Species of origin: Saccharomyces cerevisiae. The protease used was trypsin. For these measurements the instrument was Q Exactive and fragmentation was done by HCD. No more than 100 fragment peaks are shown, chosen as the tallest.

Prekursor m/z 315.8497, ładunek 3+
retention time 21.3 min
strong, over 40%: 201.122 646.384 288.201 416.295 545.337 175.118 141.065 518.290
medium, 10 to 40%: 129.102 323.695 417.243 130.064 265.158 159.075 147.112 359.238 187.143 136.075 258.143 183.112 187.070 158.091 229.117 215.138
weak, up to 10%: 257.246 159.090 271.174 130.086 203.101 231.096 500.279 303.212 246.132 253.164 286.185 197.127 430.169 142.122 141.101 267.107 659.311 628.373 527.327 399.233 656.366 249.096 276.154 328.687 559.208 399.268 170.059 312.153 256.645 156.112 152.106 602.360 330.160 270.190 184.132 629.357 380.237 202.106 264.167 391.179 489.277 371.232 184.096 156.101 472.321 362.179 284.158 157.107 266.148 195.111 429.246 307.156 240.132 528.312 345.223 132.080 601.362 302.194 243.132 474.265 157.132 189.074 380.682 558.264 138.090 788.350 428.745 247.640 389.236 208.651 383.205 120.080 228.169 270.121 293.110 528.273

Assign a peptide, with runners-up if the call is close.
* ADLTELRK, 99%

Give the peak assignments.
{"y1-H2O": 129.102, "y1-NH3": 130.086, "y1": 147.112, "a2": 159.075, "b2": 187.070, "y3++": 208.651, "y4-H2O++": 264.167, "y2-NH3": 286.185, "y2": 303.212, "y5++": 323.695, "y6-H2O++": 371.232, "y6++": 380.237, "int. ELR": 399.233, "y3-NH3": 399.268, "y3": 416.295, "y7-H2O++": 428.745, "int. TELR": 500.279, "y4-H2O": 527.327, "y4-NH3": 528.312, "y4": 545.337, "y5-H2O": 628.373, "y5-NH3": 629.357, "y5": 646.384}
Probably co-isolated: TKYEHELALR (4+, m/z 315.67): y1 175.118, y2 288.201, y3 359.238, y4 472.321, y5 601.362, b5 659.311, b6 788.350